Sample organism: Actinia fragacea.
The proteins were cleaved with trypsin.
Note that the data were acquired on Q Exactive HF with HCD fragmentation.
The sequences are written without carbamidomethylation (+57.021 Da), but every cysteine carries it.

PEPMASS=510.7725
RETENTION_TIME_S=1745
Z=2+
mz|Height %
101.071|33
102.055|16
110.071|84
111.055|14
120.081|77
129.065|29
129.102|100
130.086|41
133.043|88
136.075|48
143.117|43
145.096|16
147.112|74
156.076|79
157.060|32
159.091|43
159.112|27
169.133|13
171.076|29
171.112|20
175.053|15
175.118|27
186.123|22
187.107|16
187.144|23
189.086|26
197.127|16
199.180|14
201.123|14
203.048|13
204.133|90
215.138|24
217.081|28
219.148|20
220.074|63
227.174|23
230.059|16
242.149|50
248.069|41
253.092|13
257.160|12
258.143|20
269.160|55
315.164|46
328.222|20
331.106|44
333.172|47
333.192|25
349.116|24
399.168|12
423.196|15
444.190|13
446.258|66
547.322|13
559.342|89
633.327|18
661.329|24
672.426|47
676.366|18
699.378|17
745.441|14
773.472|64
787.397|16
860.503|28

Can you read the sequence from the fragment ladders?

Neutral mass 1019.530 Da (precursor m/z 510.7725, 2+).

Take water plus a proton (19.018) as the start and read the y series from the C-terminus:
y1 147.112: +128.094 = K
y2 204.133: +57.021 = G
y3 333.172: +129.039 = E
y4 446.258: +113.086 = L/I
y5 559.342: +113.084 = L/I
y6 672.426: +113.084 = L/I
y7 773.472: +101.046 = T
y8 860.503: +87.031 = S
From the last y ion to the intact peptide (MH+): 160.03 = C(+57.02)

Starting from a proton (1.007), the b series reads from the N-terminus:
b2 248.069: +247.062 = a gap (could be C(+57.02) + S, in either order)
b3 349.116: +101.047 = T

Record: peptide CSTILLEGK, matched; mass 1019.532 Da, calculated. These steps cannot tell L from I.

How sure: 99%
Peaks accounted for:
147.112,y(1)
204.133,y(2)
333.172,y(3)
446.258,y(4)
559.342,y(5)
672.426,y(6)
773.472,y(7)
860.503,y(8)
248.069,b(2)
349.116,b(3)
129.102,y(1)-H2O
130.086,y(1)-NH3
186.123,y(2)-H2O
187.107,y(2)-NH3
315.164,y(3)-H2O
230.059,b(2)-H2O
331.106,b(3)-H2O
444.190,b(4)-H2O
133.043,a(1)
220.074,a(2)
171.076,internal ST-H2O
187.144,internal TI-CO
189.086,internal ST
197.127,internal TI-H2O
199.180,internal IL-CO
215.138,internal TI
227.174,internal IL
328.222,internal TIL
102.055,Imm-E